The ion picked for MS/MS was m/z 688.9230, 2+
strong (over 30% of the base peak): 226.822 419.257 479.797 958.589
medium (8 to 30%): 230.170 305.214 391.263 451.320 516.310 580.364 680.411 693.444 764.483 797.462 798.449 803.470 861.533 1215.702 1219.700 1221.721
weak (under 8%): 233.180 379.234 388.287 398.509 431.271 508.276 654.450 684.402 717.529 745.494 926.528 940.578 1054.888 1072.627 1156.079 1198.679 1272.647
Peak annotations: {"451.320": "y1 +K[TMTpro]", "580.364": "y2 +E", "693.444": "y3 +I", "764.483": "y4 +A", "861.533": "y5 +P", "431.271": "y5++", "958.589": "y6 +P", "479.797": "y6++", "419.257": "b1 +[TMTpro]-N", "516.310": "b2 +P", "684.402": "b4 +PA", "926.528": "b6 +IE", "940.578": "y6-H2O", "391.263": "a1", "680.411": "parent-NH3++", "379.234": "int(PPAI)", "508.276": "int(PPAIE)", "305.214": "cleaved tag"}
Candidate: [TMTpro]-NPPAIEK[TMTpro]
Posterior probability: 99%
Other contenders: nothing close
Elemental formula: C50[13C]14H107N11[15N]4O17; Calculated mass: 1375.8320 Da; Precursor mass error: -0.4 ppm; Measured neutral mass: 1375.831 Da

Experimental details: Digestion of the proteins employed trypsin. Measurements were performed with Orbitrap Fusion Lumos as the instrument.